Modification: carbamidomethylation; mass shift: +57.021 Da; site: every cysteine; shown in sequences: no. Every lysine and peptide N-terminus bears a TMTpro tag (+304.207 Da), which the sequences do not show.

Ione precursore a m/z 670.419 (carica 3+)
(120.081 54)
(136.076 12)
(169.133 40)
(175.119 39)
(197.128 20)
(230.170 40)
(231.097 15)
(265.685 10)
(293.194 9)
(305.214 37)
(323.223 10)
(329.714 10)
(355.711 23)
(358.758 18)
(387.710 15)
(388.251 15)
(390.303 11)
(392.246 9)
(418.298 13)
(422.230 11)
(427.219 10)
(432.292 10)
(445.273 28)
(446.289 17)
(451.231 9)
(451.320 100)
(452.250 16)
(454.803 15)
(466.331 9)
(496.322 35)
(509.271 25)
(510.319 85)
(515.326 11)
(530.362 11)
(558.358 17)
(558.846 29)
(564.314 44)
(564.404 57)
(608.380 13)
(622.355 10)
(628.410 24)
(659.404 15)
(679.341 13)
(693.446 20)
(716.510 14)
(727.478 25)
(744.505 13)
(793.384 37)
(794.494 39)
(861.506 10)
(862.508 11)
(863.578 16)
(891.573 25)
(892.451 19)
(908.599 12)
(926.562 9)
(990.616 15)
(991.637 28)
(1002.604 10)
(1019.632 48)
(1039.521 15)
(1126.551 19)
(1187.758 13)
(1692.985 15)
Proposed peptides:
1) RALVFQPVTELK (confidence 99%)
Formula: C81[13C]14H159N19[15N]4O23
Intensity explained: 54%
Cleavages seen: 9 of 11
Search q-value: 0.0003
Species: Rattus norvegicus
Residues the ladder does not order: R1-L3
Ions assigned: {"120.081": "immonium F", "169.133": "internal PV-CO", "197.128": "internal PV", "231.097": "internal TE", "305.214": "cleaved tag", "323.223": "b3++", "427.219": "internal PVTE", "446.289": "b5++", "451.320": "y1", "510.319": "b6++", "515.326": "b2-NH3", "558.846": "b7++", "564.404": "y2", "608.380": "b8++", "628.410": "b3-NH3", "693.446": "y3", "716.510": "a4", "727.478": "b4-NH3", "744.505": "b4", "794.494": "y4", "863.578": "a5", "891.573": "b5", "990.616": "y6", "991.637": "a6", "1002.604": "b6-NH3", "1019.632": "b6"}

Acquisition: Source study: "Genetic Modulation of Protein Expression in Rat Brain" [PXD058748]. Species of origin: Rattus norvegicus. Conditions of this sample: material: whole brain. The peptides result from digestion with trypsin. Instrument used: Orbitrap Fusion. Fragmentation used: HCD.